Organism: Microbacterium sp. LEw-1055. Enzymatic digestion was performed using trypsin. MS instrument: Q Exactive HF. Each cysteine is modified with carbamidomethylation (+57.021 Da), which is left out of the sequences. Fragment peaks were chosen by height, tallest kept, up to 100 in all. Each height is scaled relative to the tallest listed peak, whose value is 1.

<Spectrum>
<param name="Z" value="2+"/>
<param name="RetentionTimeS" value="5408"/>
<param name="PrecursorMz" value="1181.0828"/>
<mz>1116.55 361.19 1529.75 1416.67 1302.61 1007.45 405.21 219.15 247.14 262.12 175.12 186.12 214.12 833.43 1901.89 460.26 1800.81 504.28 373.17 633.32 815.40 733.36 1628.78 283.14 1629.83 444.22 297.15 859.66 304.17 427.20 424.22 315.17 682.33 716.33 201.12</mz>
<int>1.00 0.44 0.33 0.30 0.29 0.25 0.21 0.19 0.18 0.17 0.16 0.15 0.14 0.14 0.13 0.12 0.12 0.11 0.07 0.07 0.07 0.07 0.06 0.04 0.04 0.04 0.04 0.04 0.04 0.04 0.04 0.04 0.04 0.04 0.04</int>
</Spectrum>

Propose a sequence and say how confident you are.
VFNVTGDVLNGEPGETVEVTER
Confidence: confident, 99%
Alternative assignments: -

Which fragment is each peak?
| m/z | ion |
|---|---|
| 175.12 | y1 |
| 304.17 | y2 |
| 405.21 | y3 |
| 504.28 | y4 |
| 633.32 | y5 |
| 833.43 | y7 |
| 1302.61 | y12 |
| 1416.67 | y13 |
| 1529.75 | y14 |
| 1628.78 | y15 |
| 1901.89 | y18 |
| 247.14 | b2 |
| 361.19 | b3 |
| 460.26 | b4 |
| 733.36 | b7 |
| 1116.55 | b11 |
| 716.33 | b7-NH3 |
| 815.40 | b8-NH3 |
| 219.15 | a2 |
| 186.12 | NV-CO internal |
| 201.12 | VT internal |
| 214.12 | NV internal |
| 262.12 | FN internal |
| 315.17 | NVT internal |
| 373.17 | VTGD internal |